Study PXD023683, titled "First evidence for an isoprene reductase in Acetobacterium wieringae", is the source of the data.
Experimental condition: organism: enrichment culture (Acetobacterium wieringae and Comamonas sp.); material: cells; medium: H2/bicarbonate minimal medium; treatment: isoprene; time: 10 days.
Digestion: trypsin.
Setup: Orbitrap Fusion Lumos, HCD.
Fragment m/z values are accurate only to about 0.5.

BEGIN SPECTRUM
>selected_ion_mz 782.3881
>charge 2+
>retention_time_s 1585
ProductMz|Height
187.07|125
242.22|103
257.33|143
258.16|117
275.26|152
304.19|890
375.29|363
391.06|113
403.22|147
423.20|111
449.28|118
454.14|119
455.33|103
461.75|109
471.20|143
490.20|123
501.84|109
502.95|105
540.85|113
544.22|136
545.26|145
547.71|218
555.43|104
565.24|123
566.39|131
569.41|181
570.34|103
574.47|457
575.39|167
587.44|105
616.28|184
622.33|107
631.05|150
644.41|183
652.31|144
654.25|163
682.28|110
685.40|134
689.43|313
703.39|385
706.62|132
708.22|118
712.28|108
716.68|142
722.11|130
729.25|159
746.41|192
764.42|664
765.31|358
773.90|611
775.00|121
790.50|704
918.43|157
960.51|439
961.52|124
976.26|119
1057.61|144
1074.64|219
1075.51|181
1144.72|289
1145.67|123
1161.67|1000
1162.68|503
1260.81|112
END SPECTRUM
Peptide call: MGDVSNGITN(deam)GEIKK [0.95]
PTMs: deamidation on N10; Precursor error: +0.4 ppm; Cleavages seen: 8 of 14; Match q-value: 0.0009; Observed mass: 1562.762 Da
Interpreted peaks:
- 257.33: y2-H2O
- 275.26: y2
- 304.19: b3
- 375.29: a4
- 403.22: b4
- 490.20: b5
- 574.47: y5
- 575.39: y5 iso1
- 631.05: y12 2+
- 689.43: y6
- 746.41: a8
- 790.50: y7
- 960.51: y9
- 961.52: y9 iso1
- 1057.61: y10-NH3
- 1074.64: y10
- 1075.51: y10 iso1
- 1161.67: y11
- 1162.68: y11 iso1
- 1260.81: y12